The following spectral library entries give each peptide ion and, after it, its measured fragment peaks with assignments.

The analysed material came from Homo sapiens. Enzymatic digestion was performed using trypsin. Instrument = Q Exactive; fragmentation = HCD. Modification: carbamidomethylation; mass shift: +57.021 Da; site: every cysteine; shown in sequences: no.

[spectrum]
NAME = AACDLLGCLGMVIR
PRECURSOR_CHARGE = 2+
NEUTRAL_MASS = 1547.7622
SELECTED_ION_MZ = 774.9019
[110.073,9%];[120.082,48%];[129.104,16%];
[130.087,8%];[133.045,21%] [imm. C(cam)];[136.078,10%];
[147.115,15%];[171.116,9%];[175.120,26%] [y1+];
[185.132,10%];[185.167,82%];[199.184,12%];
[201.127,9%];[204.137,13%];[212.105,10%];
[213.162,25%];[227.180,8%];[228.137,10%];
[242.151,12%];[270.186,15%];[276.069,19%];
[288.209,9%] [y2+];[303.115,10%] [b3+];[347.109,9%];
[389.156,18%];[418.145,14%] [b4+];[428.301,11%];
[486.219,9%];[503.224,14%];[531.229,9%] [b5+];
[547.308,9%];[575.341,13%] [y5+];[688.427,13%] [y6+];
[760.421,9%];[768.883,8%];[769.380,17%];
[771.426,12%];[777.434,12%];[777.888,48%];
[778.380,31%];[819.449,20%];[820.462,27%];
[821.451,11%];[834.549,11%];[848.455,24%] [y7+];
[878.434,17%];[905.477,100%] [y8+];[907.450,9%];
[935.453,20%];[935.919,10%];[974.496,13%];
[982.958,13%];[991.511,19%];[991.962,15%];
[992.523,48%];[1018.568,59%] [y9+];[1047.002,10%];
[1056.000,28%];[1105.566,15%];[1119.548,9%];
[1131.616,13%];[1156.016,9%];[1202.613,11%];
[1246.650,16%] [y11+]
Confidence in the match: confident, 99%